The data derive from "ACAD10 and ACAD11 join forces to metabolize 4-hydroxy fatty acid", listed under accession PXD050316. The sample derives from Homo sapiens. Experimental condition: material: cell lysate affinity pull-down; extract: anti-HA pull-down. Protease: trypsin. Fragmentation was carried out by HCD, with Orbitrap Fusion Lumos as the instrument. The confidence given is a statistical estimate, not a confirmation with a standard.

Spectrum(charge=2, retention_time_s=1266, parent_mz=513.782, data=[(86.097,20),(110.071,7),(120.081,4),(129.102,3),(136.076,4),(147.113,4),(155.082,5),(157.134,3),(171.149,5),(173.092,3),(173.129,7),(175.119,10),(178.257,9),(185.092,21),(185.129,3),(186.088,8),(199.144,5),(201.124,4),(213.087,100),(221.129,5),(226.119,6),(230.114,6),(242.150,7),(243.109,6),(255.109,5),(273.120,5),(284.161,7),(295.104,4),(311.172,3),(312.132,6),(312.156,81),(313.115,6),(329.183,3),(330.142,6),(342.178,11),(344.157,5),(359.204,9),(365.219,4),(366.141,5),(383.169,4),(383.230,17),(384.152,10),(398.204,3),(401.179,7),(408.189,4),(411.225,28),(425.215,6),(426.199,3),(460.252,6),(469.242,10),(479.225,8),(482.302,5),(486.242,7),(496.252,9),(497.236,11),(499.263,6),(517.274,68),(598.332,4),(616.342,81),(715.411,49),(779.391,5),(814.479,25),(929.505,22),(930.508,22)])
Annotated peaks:
175.119: y1
359.204: y3
460.252: y4
517.274: y5
616.342: y6
715.411: y7
814.479: y8
929.505: y9
213.087: b2
312.156: b3
411.225: b4
342.178: y3-NH3
499.263: y5-H2O
598.332: y6-H2O
185.092: a2
284.161: a3
383.230: a4
171.149: int VV-CO
199.144: int VV
930.508: y9 iso1
Likeliest peptide: PDVVVGTPSR (99%)
PTMs: none | Molecular formula: C44H75N13O15 | Theoretical neutral mass: 1025.5506 Da | Matched intensity: 69% | Bond coverage: 8 of 9 | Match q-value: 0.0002 | Organism: Homo sapiens | Observed mass: 1025.549 Da | Residues the ladder does not order: P8-S9